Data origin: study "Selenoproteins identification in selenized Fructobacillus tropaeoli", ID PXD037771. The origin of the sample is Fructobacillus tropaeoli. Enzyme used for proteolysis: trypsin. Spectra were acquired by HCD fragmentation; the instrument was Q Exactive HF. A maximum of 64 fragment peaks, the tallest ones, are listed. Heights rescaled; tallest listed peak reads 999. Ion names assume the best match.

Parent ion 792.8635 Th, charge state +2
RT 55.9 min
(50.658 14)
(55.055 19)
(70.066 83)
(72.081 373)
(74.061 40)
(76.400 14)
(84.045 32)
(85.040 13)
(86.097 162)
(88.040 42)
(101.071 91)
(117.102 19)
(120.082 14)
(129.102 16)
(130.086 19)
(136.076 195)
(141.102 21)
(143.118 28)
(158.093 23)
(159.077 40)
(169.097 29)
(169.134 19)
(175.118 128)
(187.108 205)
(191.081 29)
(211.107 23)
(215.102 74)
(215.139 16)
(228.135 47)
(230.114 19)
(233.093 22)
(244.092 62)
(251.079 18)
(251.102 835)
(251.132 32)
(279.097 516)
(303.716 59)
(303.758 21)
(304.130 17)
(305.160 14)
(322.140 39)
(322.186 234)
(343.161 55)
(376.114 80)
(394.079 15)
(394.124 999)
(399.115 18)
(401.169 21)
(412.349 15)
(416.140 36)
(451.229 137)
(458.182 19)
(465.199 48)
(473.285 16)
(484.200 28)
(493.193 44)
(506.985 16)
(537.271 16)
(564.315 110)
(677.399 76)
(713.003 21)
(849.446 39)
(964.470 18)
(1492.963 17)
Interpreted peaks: 72.081 imm V | 84.045 imm E-H2O | 86.097 imm L/I | 88.040 a1 | 101.071 imm Q | 120.082 imm F | 136.076 imm Y | 158.093 y1-NH3 | 175.118 y1 | 187.108 int DV-CO | 215.102 int DV | 228.135 int VQ | 244.092 int QD | 251.102 a2 | 279.097 b2 | 305.160 y2-NH3 | 322.186 y2 | 343.161 int DVQ | 376.114 b3-H2O | 394.124 b3 | 401.169 int DGDI | 416.140 int QDGD | 451.229 y3 | 465.199 a4 | 493.193 b4 | 564.315 y4 | 677.399 y5 | 849.446 y7 | 964.470 y8
Putative peptide: DYDVQDGDIIEFR
Conf.: very high
Modified residues: none
Mass error: +1.3 ppm
Matched intensity: 85%
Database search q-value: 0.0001
Source protein: Ribosome-binding ATPase YchF (ychF, A0A3F3H1Q0)
Neutral mass: 1583.712 Da
Stretches of unproven order: D1-Y2, G7-D8